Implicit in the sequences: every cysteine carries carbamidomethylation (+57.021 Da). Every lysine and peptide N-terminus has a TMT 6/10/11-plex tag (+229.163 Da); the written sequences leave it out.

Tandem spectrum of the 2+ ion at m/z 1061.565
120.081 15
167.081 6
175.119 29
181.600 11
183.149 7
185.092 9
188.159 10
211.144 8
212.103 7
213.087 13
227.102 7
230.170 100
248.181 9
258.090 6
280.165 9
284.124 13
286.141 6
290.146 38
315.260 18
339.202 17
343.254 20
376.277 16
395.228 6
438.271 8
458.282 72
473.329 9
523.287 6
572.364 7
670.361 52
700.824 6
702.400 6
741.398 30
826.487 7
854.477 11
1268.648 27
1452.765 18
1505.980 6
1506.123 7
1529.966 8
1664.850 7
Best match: IDPDAIPSPIQVIEDDR
Probability: 0.45
Runners-up: LDPDAIPSPIQVIEDDR, probability 0.45
Mass alone cannot separate the I and L versions.
Peak assignments (top candidate): 167.08: PS-18 internal | 175.12: y1 | 183.15: IP-28 internal | 185.09: PS internal | 211.14: IP internal | 213.09: DP internal | 230.17: whole tag | 284.12: PDA internal | 290.15: y2 | 315.26: a1 | 339.20: PIQ internal | 343.25: b1 | 395.23: IPSP internal | 438.27: PIQV internal | 458.28: b2 | 523.29: PSPIQ internal | 670.36: b4 | 741.40: b5 | 826.49: a6 | 854.48: b6 | 1268.65: y11 | 1452.77: y13 | 1664.85: y15

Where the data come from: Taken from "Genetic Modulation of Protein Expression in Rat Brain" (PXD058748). The sample was prepared from Rattus norvegicus. Sample conditions: material: whole brain. Peptides were generated by digestion with trypsin. Mass spectrometer Orbitrap Fusion, fragmentation HCD.